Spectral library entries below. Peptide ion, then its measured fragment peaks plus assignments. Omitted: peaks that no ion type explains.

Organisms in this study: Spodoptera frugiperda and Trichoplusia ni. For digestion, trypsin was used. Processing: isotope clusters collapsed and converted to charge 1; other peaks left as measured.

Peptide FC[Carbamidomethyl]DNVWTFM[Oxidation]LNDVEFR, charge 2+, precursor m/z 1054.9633
120.081 63 imm F
133.043 12 imm C(cam)
158.092 6 y1-NH3
159.091 6 imm W
175.119 39 y1
280.111 8 a2
308.106 43 b2
322.188 48 y2
329.146 20 internal DNV
390.107 32 internal C[Carbamidomethyl]DN
423.133 23 b3
451.231 17 y3
489.177 17 internal C[Carbamidomethyl]DNV
509.181 6 a4
520.148 6 b4-NH3
537.176 21 b4
550.299 45 y4
608.248 16 a5
619.217 5 b5-NH3
636.244 24 b5
665.326 12 y5
779.368 20 y6
805.295 5 b6-NH3
892.453 24 y7
975.493 18 y8-CH4SO
1039.498 8 y8
1122.557 36 y9-CH4SO
1186.551 10 y9
1223.606 69 y10-CH4SO
1287.606 20 y10
1409.686 100 y11-CH4SO
1455.669 14 y11-H2O
1473.678 37 y11
1508.769 5 y12-CH4SO
1509.747 5 y12-CH4SO iso1
1737.818 8 y14-CH4SO
Estimated confidence: almost certain, 99%

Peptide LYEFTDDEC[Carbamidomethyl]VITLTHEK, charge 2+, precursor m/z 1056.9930
110.072 10 imm H
120.081 13 imm F
129.102 8 y1-H2O
130.086 4 y1-NH3
136.076 64 imm Y
147.113 6 y1
215.139 4 internal IT
217.082 4 internal TD
221.128 5 internal FT-CO
231.113 10 internal FT-H2O
239.114 10 internal TH
245.076 5 internal DE
249.100 2 internal HE-H2O
249.123 15 internal FT
249.160 100 a2
258.145 10 y2-H2O
259.107 9 internal EF-H2O
267.109 15 internal HE
276.155 10 y2
277.119 8 internal EF
277.155 73 b2
293.113 23 internal YE
314.098 5 internal TDD-H2O
332.109 5 internal TDD
352.201 3 internal LTH
360.105 3 internal DDE
368.155 10 internal THE
378.203 4 a3
395.202 3 y3-H2O
405.107 4 internal DEC[Carbamidomethyl]
406.198 29 b3
413.214 32 y3
440.179 5 internal YEF
453.246 5 internal TLTH
461.157 4 internal TDDE
479.179 2 internal FTDD
481.243 4 internal LTHE
496.251 2 y4-H2O
504.177 3 internal DEC[Carbamidomethyl]V
514.262 38 y4
520.133 2 internal DDEC[Carbamidomethyl]
525.272 2 a4
553.264 2 b4
627.346 18 y5
710.382 3 y6-H2O
728.392 51 y6
841.478 32 y7
940.546 15 y8
1100.579 19 y9
1229.619 14 y10
1344.640 12 y11
1459.672 14 y12
1560.725 17 y13
1707.795 4 y14
Estimated confidence: almost certain, 99%

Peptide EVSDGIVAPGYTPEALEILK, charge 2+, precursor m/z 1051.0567
129.103 5 y1-H2O
136.076 4 imm Y
143.118 6 internal GI-CO
147.113 5 y1
155.082 3 internal PG
171.113 8 internal GI
187.108 2 internal VS
201.087 2 internal EA
201.123 11 a2
203.067 4 internal SD
211.108 6 b2-H2O
227.103 4 internal PE
229.118 10 b2
242.077 2 internal SDG-H2O
243.133 3 internal LE
260.088 23 internal SDG
260.197 5 y2
270.181 7 internal GIV
286.140 12 internal DGI
298.140 16 b3-H2O
314.169 3 internal EAL
318.145 5 internal PGY
359.157 5 internal VSDG
373.172 17 internal SDGI
385.210 6 internal DGIV
411.225 7 internal PEAL
413.165 5 b4-H2O
419.193 9 internal PGYT
470.189 18 b5-H2O
488.198 10 b5
502.323 6 y4
540.269 14 internal PEALE
573.290 14 a6
583.272 15 b6-H2O
601.282 15 b6
615.409 5 y5
645.285 4 internal PGYTPE
653.351 13 internal PEALEI
682.341 4 b7-H2O
686.444 10 y6
700.352 5 b7
771.393 2 b8
912.543 31 y8
1013.593 11 y9
1176.641 4 y10
1233.678 8 y11
1312.710 3 y12-H2O
1330.727 100 y12
1383.760 3 y13-H2O
1401.765 32 y13
1500.830 19 y14
Estimated confidence: almost certain, 99%

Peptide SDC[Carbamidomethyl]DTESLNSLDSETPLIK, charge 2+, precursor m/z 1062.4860
129.102 14 y1-H2O
130.086 10 y1-NH3
133.043 30 imm C(cam)
147.113 22 y1
173.128 4 internal SL-CO
175.072 5 a2
183.112 3 internal SL-H2O
183.149 8 internal PL-CO
185.055 7 b2-H2O
199.071 7 internal DT-H2O
199.108 2 internal TP
201.123 5 internal SL
202.082 6 internal NS
203.066 13 b2
211.144 25 internal PL
213.087 6 internal TE-H2O
217.082 10 internal DT
231.097 7 internal TE
242.186 3 y2-H2O
260.196 26 y2
276.064 33 internal DC[Carbamidomethyl]
300.119 4 internal TES-H2O
312.192 7 internal TPL
315.166 4 internal SLN
318.128 6 internal TES
324.227 13 internal PLI
359.100 15 internal C[Carbamidomethyl]DT-H2O
363.096 15 b3
373.280 5 y3
377.112 14 internal C[Carbamidomethyl]DT
391.090 6 internal DC[Carbamidomethyl]D
425.275 3 internal TPLI
430.192 3 internal NSLD
433.155 5 internal DTES
470.333 100 y4
478.120 11 b4
506.157 4 internal C[Carbamidomethyl]DTE
553.371 3 y5-H2O
561.159 7 b5-H2O
571.383 23 y5
579.169 9 b5
690.199 7 b6-H2O
700.422 3 y6
708.212 6 b6
769.439 3 y7-H2O
777.237 4 b7-H2O
787.458 22 y7
795.245 3 b7
890.318 3 b8-H2O
902.480 21 y8
1015.562 9 y9
1102.596 18 y10
1199.616 9 y11-NH3
1216.639 32 y11
1329.726 12 y12
1398.734 6 y13-H2O
1416.759 22 y13
1646.839 2 y15
Estimated confidence: almost certain, 99%

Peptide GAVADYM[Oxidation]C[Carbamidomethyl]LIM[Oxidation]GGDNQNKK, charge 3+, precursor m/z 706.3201
129.066 41 b2
129.102 79 y1-H2O
130.087 32 y1-NH3
133.043 15 imm C(cam)
136.076 80 imm Y
147.113 59 y1
228.134 100 b3
230.081 20 internal GGD
286.140 19 internal VAD
350.136 22 internal ADY
389.254 15 y3
421.157 16 internal M[Oxidation]C[Carbamidomethyl]L
426.133 12 internal DYM[Oxidation]
497.171 12 internal ADYM[Oxidation]
534.246 11 internal M[Oxidation]C[Carbamidomethyl]LI
631.352 38 y5
803.402 24 y7
843.394 13 y8-NH3
860.422 97 y8
943.457 61 y9-CH4SO
1007.456 87 y9
1056.541 41 y10-CH4SO
1120.550 24 y10
1233.626 16 y11
1393.659 50 y12
1540.697 13 y13
1639.754 16 y14-CH4SO
1754.796 20 y15-CH4SO
1825.822 21 y16-CH4SO
Estimated confidence: almost certain, 99%

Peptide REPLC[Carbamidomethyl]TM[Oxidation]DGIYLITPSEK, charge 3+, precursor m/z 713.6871
129.102 33 y1-H2O
130.086 17 y1-NH3
133.043 12 imm C(cam)
136.076 100 imm Y
147.113 32 y1
240.134 9 b4-NH3++
258.144 15 y2-H2O
276.155 14 y2
286.151 18 b2
314.137 8 internal PSE
363.186 8 y3
442.227 12 y4-H2O
460.240 98 y4
468.296 6 a4
496.289 25 b4
543.279 6 y5-H2O
561.288 40 y5
656.317 18 b5
674.371 38 y6
739.354 9 b6-H2O
757.367 10 b6
787.454 27 y7
950.518 29 y8
955.427 10 b8-CH4SO
1012.448 17 b9-CH4SO
1076.450 45 b9
1161.541 12 a10
1189.532 27 b10
1352.603 6 b11
Estimated confidence: almost certain, 99%